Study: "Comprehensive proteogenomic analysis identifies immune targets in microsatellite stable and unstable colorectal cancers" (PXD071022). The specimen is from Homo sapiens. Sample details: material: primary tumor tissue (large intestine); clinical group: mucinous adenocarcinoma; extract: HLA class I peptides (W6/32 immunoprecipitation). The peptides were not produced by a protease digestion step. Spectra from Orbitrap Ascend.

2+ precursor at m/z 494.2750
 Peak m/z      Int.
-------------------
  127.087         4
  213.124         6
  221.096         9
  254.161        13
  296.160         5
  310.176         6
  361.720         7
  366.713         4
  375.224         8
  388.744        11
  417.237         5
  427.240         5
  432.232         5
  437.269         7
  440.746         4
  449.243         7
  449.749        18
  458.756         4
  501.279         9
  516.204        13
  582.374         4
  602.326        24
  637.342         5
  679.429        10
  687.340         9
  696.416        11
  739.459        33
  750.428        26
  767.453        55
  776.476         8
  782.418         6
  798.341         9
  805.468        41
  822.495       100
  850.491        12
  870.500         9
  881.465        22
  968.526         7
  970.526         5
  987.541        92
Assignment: RPKLSNAMA (99%)
Precursor mass error: +2.3 ppm
Intensity explained: 47%
Cleavages seen: 5 of 8
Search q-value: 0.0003
From protein: G protein pathway suppressor 2 (GPS2, Q13227)
Residues: 7-15
Fragment matches: 221.10 y2+; 254.16 b2+; 582.37 b5+; 696.42 b6+; 767.45 b7+; 449.75 b8++; 750.43 b7-NH3+; 375.22 b7-H2O++; 881.47 b8-NH3+; 440.75 b8-H2O++; 739.46 a7+; 987.54 prec+